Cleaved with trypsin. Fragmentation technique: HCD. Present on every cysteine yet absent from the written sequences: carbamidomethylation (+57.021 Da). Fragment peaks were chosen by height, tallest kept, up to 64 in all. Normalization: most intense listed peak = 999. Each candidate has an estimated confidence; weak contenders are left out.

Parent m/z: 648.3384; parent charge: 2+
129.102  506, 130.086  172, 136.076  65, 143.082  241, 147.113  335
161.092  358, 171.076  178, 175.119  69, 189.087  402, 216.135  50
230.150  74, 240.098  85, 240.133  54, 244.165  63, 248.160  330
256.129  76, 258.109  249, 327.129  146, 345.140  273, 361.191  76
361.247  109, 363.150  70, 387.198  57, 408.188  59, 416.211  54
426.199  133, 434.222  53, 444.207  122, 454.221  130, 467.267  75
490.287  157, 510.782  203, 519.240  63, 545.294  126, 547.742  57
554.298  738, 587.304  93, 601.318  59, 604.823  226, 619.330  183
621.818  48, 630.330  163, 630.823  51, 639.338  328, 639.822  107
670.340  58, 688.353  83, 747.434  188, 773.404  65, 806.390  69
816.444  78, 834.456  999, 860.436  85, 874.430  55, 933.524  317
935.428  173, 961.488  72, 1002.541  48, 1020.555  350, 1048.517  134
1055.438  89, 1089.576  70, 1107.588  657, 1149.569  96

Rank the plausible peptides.
STSSVSKEELTK (confidence 0.99)

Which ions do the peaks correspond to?
129.102 (y1-H2O); 130.086 (y1-NH3); 147.113 (y1); 161.092 (a2); 171.076 (b2-H2O); 189.087 (b2); 216.135 (internal SK); 230.150 (y2-H2O); 248.160 (y2); 258.109 (b3-H2O); 345.140 (b4-H2O); 361.247 (y3); 363.150 (b4); 444.207 (b5-H2O); 467.267 (y8^2); 490.287 (y4); 510.782 (y9^2); 545.294 (y10-H2O^2); 554.298 (y10^2); 601.318 (y5-H2O); 604.823 (y11^2); 619.330 (y5); 639.338 (prec-H2O^2); 639.822 (prec-NH3^2); 806.390 (b8); 816.444 (y7-H2O); 834.456 (y7); 933.524 (y8); 935.428 (b9); 1002.541 (y9-H2O); 1020.555 (y9); 1048.517 (b10); 1089.576 (y10-H2O); 1107.588 (y10); 1149.569 (b11)

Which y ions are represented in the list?
y1, y2, y3, y4, y5, y7, y8, y9, y10 and y11.

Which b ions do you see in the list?
b2, b4, b8, b9, b10 and b11.